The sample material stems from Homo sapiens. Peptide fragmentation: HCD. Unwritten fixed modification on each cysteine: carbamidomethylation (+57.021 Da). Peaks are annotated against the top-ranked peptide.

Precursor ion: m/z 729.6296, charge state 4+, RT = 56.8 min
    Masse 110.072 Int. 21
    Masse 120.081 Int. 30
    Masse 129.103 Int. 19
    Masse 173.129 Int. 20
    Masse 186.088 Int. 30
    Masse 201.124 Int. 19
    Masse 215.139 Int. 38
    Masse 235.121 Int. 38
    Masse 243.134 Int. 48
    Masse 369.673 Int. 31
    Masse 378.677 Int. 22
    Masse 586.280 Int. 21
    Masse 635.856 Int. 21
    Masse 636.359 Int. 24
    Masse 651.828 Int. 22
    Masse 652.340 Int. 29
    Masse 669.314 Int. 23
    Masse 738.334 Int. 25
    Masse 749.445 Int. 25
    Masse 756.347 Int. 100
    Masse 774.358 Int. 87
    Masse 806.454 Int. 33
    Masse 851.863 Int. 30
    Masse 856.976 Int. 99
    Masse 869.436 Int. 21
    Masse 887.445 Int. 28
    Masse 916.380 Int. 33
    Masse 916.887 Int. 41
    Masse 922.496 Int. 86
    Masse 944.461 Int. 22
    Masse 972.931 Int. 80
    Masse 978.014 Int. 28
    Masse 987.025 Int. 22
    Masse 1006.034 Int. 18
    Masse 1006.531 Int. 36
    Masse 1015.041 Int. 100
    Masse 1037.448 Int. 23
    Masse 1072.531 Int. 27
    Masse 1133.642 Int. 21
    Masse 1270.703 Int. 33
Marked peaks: 1133.642 y_10+, 1270.703 y_11+, 635.856 y_11++, 806.454 y_14++, 856.976 y_15++, 922.496 y_16++, 1015.041 y_18++, 235.121 b_2+, 586.280 b_5+, 774.358 b_7+, 887.445 b_8+, 944.461 b_9+, 1072.531 b_10+, 129.103 y_1-H2O+, 978.014 y_17-NH3++, 1006.034 y_18-H2O++, 1006.531 y_18-NH3++, 669.314 b_6-H2O+, 756.347 b_7-H2O+, 378.677 b_7-H2O++, 869.436 b_8-H2O+, 173.129 int(SI-CO), 186.088 int(GQ), 201.124 int(SI), 110.072 Imm-H, 120.081 Imm-F, 636.359 y_11++ isotope
Putative peptide: HPGFFTSIGQMTDLIHTEKDLVTSLK (confidence 0.90)
Chemical formula: C131H207N33O40S
Share of listed intensity explained: 70%
Backbone bonds with an ion: 10 of 25
Protein match: Prolyl 4-hydroxylase subunit alpha-1 (P4HA1, P13674)
Protein positions: 18-43
Taxon: Homo sapiens